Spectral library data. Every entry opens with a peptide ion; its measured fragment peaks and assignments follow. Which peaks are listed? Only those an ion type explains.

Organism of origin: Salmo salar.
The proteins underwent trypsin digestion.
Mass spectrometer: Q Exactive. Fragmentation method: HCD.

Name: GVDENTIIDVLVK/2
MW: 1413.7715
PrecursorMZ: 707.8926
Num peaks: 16
102.056 114 imm(E)
129.103 999 a2+
130.087 93 y1-NH3+
147.113 208 y1+
157.097 238 b2+
246.182 97 y2+
272.124 140 b3+
328.187 109 int IDV
359.266 69 y3+
441.273 70 int IIDV
458.335 129 y4+
573.361 79 y5+
686.444 189 y6+
799.523 95 y7+
900.577 75 y8+
1014.618 73 y9+
Confidence: confident

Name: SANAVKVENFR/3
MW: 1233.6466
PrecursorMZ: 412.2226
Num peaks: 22
87.056 316 imm(N)
102.056 81 imm(E)
112.087 49 imm(R-NH3)
120.081 77 imm(F)
131.082 999 a2+
141.065 87 b2-H2O+
158.092 214 y1-NH3+
159.077 215 b2+
175.119 168 y1+
186.087 269 int AN
228.170 31 int VK
257.125 46 int ANA
285.157 75 int NAV
322.187 28 y2+
396.722 113 y6++
436.233 126 y3+
446.257 59 y7++
481.776 30 y8++
565.270 200 y4+
664.340 400 y5+
792.436 308 y6+
891.501 76 y7+
Confidence: confident